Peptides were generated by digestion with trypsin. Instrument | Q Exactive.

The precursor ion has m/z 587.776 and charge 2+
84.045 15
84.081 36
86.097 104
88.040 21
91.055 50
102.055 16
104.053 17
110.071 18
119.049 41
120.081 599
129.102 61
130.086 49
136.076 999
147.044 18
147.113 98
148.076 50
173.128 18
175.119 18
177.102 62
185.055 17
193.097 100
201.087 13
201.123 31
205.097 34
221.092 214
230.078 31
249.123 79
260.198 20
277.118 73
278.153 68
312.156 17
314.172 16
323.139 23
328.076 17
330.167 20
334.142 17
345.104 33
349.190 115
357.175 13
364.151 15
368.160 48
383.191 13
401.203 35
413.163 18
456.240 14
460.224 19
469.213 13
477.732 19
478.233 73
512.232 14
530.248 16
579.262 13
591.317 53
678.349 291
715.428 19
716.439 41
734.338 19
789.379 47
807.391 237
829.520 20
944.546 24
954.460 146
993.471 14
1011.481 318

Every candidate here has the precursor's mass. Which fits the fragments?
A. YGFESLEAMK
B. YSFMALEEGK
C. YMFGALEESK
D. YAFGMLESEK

YGFESLEAMK, option A.

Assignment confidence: 0.99
What each peak is: 84.045 (imm(E-H2O)), 84.081 (imm(K-NH3)), 86.097 (imm(L/I)), 102.055 (imm(E)), 104.053 (imm(M)), 120.081 (imm(F)), 129.102 (y1-H2O), 130.086 (y1-NH3), 136.076 (imm(Y)), 147.113 (y1), 173.128 (int SL-CO), 177.102 (int GF-CO), 193.097 (a2), 201.087 (int EA), 201.123 (int SL), 205.097 (int GF), 221.092 (b2), 249.123 (int FE-CO), 277.118 (int FE), 278.153 (y2), 312.156 (int ESL-H2O), 314.172 (int LEA), 330.167 (int ESL), 334.142 (int GFE), 349.190 (y3), 364.151 (int FES), 368.160 (b3), 401.203 (int SLEA), 460.224 (y4-H2O), 477.732 (y8(2+)), 478.233 (y4), 579.262 (prec-NH3(2+)), 591.317 (y5), 678.349 (y6), 789.379 (y7-H2O), 807.391 (y7), 954.460 (y8), 993.471 (y9-H2O), 1011.481 (y9)